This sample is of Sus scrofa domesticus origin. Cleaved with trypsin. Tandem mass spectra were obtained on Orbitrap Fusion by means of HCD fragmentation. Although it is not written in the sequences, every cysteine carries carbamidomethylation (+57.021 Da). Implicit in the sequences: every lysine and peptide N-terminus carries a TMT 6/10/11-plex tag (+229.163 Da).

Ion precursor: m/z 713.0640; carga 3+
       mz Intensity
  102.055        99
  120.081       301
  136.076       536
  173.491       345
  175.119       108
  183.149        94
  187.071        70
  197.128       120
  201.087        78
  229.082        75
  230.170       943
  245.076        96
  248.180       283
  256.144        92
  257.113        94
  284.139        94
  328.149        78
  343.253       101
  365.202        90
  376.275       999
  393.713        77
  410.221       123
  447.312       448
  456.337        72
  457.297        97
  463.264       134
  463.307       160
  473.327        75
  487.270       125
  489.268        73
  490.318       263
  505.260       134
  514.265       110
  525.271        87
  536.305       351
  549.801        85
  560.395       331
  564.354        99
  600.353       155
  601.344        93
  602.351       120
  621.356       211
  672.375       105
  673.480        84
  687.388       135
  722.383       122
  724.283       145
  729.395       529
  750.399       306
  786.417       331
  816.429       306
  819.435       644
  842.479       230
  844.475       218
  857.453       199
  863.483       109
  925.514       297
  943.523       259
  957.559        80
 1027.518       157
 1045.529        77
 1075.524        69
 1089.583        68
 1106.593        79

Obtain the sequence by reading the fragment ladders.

The precursor sits at m/z 713.0640 with charge 3+, so the neutral mass is 2136.170 Da.

y fragments, read from the C-terminus, starting with one water and one proton (19.018):
y1 376.275: +357.257 = K(+229.16)
y2 536.305: +160.030 = C(+57.02)
y3 722.383: +186.078 = W
y4 819.435: +97.052 = P
Subtract the last y ion from the whole peptide (MH+): 1317.74 = a gap (residues unknown)

b ladder from the N-terminus, baseline proton = 1.007:
b2 487.270: +486.263 = possibly A + W, or C(+57.02) + P, or E + Q, after taking off the terminal +229.16
b3 600.353: +113.083 = L/I
b4 729.395: +129.042 = E
b5 842.479: +113.084 = L/I
b6 943.523: +101.044 = T
b7 1106.593: +163.070 = Y

b 1106.593 plus y 819.435 differs from the neutral mass plus two protons by 212.16 = possibly L/I + V

So far the sequence reads <486.263>LELTY<212.16>PWCK, with masses in place of the unread parts. Any L could be I.

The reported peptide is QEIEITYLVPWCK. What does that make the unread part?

486.263: (+229.16)-QE, 486.264 by calculation
212.16: LV, 212.152 by calculation
The whole peptide comes to 2136.169 Da, against 2136.170 measured.

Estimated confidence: 0.99
Annotated peaks: y1 at 376.275, y2 at 536.305, y3 at 722.383, y4 at 819.435, y4 2+ at 410.221, b2 at 487.270, b3 at 600.353, b4 at 729.395, b5 at 842.479, b6 at 943.523, b7 at 1106.593, b6-H2O at 925.514, Imm-E at 102.055, Imm-Y at 136.076, cleaved tag at 230.170
Probable second peptide in the scan: LEEAGGATSVQIEMNK (3+, m/z 712.39): y2 at 490.318, y3 at 621.356, b4 at 672.375, y4 at 750.399, b6 at 786.417, b7 at 857.453, y5 at 863.483, b9 at 1045.529